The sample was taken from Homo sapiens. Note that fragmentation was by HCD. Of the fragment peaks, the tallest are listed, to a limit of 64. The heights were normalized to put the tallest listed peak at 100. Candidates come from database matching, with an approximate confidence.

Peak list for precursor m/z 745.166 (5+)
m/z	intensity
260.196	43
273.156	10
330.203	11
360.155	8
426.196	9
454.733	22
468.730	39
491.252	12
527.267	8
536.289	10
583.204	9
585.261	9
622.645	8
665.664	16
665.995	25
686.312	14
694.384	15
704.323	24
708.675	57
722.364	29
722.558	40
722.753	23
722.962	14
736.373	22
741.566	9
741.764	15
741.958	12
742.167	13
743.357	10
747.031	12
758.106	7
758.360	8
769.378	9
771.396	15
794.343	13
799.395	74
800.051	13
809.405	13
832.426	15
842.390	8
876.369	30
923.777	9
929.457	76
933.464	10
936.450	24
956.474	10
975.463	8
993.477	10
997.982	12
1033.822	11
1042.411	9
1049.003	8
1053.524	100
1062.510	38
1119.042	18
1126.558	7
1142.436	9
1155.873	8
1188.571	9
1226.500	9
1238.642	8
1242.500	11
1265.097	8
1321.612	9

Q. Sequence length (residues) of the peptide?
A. Residue count: 33.

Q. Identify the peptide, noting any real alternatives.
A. DSRPETLHPGRPQPPAEEELC[Carbamidomethyl]SGKPFDAFTDLK
Reliability: 0.99
Close rivals: -

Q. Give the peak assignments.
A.
1053.52 y9
929.46 y25^3
799.40 b7
708.68 b19^3
260.20 y2
468.73 b8^2
1062.51 b19^2
666.00 b18^3+i
936.45 b8
736.37 b13^2
1119.04 b20^2
665.66 b18^3
771.40 a7
741.76 parent-NH3^5
694.38 y6
686.31 b6
809.41 y7
741.96 parent-NH3^5+i
491.25 b13^3
997.98 b18^2
1033.82 b28^3
273.16 internal SGK
743.36 y13^2
933.46 b17^2
956.47 y8
585.26 b5
741.57 parent-H2O^5
527.27 y9^2
360.16 internal PFD
622.65 b17^3
1238.64 y11

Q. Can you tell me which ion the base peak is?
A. For m/z 1053.524, the assignment is y9: the last 9 residues (PFDAFTDLK), charge 1+.